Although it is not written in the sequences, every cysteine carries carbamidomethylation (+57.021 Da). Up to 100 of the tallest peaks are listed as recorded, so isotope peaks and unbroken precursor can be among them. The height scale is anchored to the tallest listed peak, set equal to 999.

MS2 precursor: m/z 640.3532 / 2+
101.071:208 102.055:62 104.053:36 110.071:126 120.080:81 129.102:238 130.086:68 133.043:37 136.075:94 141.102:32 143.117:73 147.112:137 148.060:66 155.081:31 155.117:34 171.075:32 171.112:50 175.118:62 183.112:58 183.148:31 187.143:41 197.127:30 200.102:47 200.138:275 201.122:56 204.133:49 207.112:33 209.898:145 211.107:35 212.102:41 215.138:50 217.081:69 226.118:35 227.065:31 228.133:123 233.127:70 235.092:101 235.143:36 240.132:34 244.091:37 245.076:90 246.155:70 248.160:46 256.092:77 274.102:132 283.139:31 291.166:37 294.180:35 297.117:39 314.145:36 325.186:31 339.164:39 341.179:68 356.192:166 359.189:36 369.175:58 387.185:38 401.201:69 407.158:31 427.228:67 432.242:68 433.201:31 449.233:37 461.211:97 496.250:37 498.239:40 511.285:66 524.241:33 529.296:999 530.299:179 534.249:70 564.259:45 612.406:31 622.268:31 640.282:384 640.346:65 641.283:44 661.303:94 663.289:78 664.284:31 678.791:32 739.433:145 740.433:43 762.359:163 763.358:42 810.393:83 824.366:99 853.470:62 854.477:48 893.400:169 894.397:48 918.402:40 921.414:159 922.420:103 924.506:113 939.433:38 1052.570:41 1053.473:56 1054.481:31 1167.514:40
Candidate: NLQANPIPPTSK
Estimated confidence: 0.98
Calculated monoisotopic mass: 1278.6932 Da | Intensity explained: 41% | Cleavages seen: 7 of 11 | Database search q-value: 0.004 | From protein: Ubiquinone biosynthesis monooxygenase COQ6, mitochondrial-like (LOC116287572, A0A6P8HBQ5) | Neutral mass: 1278.692 Da | Specificity: one end was not made by the enzyme
Peak annotations: 529.30 y5+ | 200.14 a2+ | 129.10 y1-H2O+ | 101.07 Imm-Q | 530.30 y5+ M+1 | 356.19 b3+ | 739.43 y7+ | 147.11 y1+ | 228.13 b2+ | 924.51 y9+ | 130.09 y1-NH3+ | 432.24 y4+ | 427.23 b4+ | 511.29 y5-H2O+ | 640.35 prec++ | 853.47 y8+ | 854.48 y8+ M+1 | 740.43 y7+ M+1 | 1052.57 y10+ | 339.16 b3-NH3+ | 314.15 internal QAN | 211.11 b2-NH3+ | 524.24 b5-NH3+ | 325.19 internal NPI | 283.14 internal ANP

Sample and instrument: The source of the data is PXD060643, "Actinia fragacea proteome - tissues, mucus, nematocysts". Source organism: Actinia fragacea. The sample: extract: SDT buffer protein extract, trypsin digest. Protease: trypsin. The peptides were measured on Q Exactive HF.